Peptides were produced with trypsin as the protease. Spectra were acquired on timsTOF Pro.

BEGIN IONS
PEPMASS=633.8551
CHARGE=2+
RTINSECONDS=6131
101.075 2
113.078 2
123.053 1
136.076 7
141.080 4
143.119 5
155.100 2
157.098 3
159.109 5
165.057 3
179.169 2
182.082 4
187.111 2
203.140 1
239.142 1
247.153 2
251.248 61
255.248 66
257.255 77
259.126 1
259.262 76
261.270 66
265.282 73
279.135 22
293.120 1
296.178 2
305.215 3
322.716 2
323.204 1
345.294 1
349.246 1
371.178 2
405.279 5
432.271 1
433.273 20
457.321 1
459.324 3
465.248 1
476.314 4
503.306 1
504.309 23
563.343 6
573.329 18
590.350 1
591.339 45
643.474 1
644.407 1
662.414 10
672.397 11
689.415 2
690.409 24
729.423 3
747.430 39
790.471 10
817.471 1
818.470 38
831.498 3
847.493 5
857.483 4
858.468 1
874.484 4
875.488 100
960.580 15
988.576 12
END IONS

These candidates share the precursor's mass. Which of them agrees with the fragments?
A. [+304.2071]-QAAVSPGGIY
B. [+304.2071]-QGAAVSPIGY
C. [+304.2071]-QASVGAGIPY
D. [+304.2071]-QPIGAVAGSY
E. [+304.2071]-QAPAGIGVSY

Which one? C, [+304.2071]-QASVGAGIPY. Matched b and y ions per candidate: 3 for A, 3 for B, 10 for C, 2 for D and 5 for E.

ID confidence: 99%
Ions assigned: 136.076 (imm Y) | 157.098 (internal VG) | 182.082 (y1) | 279.135 (y2) | 305.215 (cleaved tag) | 405.279 (a1) | 433.273 (b1) | 476.314 (a2) | 504.309 (b2) | 563.343 (a3) | 573.329 (b3-H2O) | 591.339 (b3) | 662.414 (a4) | 672.397 (b4-H2O) | 690.409 (b4) | 729.423 (b5-H2O) | 747.430 (b5) | 790.471 (a6) | 818.470 (b6) | 847.493 (a7) | 857.483 (b7-H2O) | 858.468 (b7-NH3) | 875.488 (b7) | 960.580 (a8) | 988.576 (b8)